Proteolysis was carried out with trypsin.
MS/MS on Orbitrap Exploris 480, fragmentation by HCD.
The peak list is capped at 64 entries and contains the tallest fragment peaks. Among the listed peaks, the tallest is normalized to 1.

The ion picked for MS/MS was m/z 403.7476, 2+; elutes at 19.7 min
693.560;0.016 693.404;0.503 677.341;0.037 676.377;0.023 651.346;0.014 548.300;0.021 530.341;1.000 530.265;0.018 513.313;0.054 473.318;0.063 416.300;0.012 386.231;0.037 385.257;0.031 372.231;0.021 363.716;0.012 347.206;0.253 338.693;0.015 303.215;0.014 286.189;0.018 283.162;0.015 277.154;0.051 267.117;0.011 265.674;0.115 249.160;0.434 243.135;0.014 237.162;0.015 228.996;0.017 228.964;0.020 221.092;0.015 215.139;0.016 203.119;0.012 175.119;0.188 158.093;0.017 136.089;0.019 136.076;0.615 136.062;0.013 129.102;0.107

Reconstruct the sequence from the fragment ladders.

The precursor is at m/z 403.7476, its charge is 2+, and its neutral mass is 805.481 Da.

y-ion series, C-terminus onward, starting at 19.018 (water plus a proton):
y1 175.119: +156.101 = R
y2 303.215: +128.096 = K
y3 416.300: +113.085 = L/I
y4 473.318: +57.018 = G
y5 530.341: +57.023 = G
y6 693.404: +163.063 = Y
Last y ion to MH+: 113.08 = L/I

matched_peptide = LYGGLKR; calculated_mass = 805.481 Da. The ladders do not distinguish L from I.

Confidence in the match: 99%
What each peak is: 175.119 y1; 303.215 y2; 416.300 y3; 473.318 y4; 237.162 y4++; 530.341 y5; 265.674 y5++; 693.404 y6; 347.206 y6++; 277.154 b2; 158.093 y1-NH3; 286.189 y2-NH3; 513.313 y5-NH3; 676.377 y6-NH3; 338.693 y6-NH3++; 249.160 a2; 221.092 YG internal; 136.076 imm(Y)